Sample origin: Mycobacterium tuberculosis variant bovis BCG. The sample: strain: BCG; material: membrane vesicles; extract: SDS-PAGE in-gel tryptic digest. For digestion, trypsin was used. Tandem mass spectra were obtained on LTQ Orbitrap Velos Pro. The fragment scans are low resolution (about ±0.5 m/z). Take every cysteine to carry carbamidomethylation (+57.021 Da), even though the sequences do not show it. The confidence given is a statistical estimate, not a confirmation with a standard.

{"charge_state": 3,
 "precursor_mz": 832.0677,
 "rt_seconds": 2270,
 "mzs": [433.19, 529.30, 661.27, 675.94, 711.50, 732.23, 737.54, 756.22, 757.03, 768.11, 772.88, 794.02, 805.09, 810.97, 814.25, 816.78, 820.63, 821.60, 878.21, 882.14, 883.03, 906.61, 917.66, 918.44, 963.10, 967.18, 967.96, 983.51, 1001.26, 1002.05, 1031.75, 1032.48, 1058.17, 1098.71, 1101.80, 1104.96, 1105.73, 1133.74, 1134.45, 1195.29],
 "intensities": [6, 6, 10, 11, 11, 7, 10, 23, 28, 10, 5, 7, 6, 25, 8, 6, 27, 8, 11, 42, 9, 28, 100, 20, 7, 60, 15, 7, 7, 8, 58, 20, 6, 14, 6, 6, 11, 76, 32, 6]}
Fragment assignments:
* 529.30 = y4
* 878.21 = y7 +PDH
* 675.94 = y11^2
* 711.50 = y12^2 +A
* 768.11 = y13^2 +L
* 882.14 = y15^2 +LD
* 917.66 = y16^2 +A
* 967.18 = y17^2 +V
* 1031.75 = y18^2 +E
* 1104.96 = y19^2 +M(ox)
* 1133.74 = y20^2 +G
* 756.22 = y20^3
* 794.02 = y21^3 +L
* 433.19 = b4
* 661.27 = b6 +EV
* 732.23 = b7 +A
* 983.51 = b18^2
Proposed peptide: DLGM(ox)EVALDLALQCAPDHPWAR
ID confidence: 99%
PTMs: oxidation on M4; Elemental formula: C108H168N30O34S2; Matched intensity: 59%; Bond coverage: 12 of 21; Measured neutral mass: 2493.181 Da; Stretches of unproven order: L8-D9, L12-A15, P16-H18, P19-R22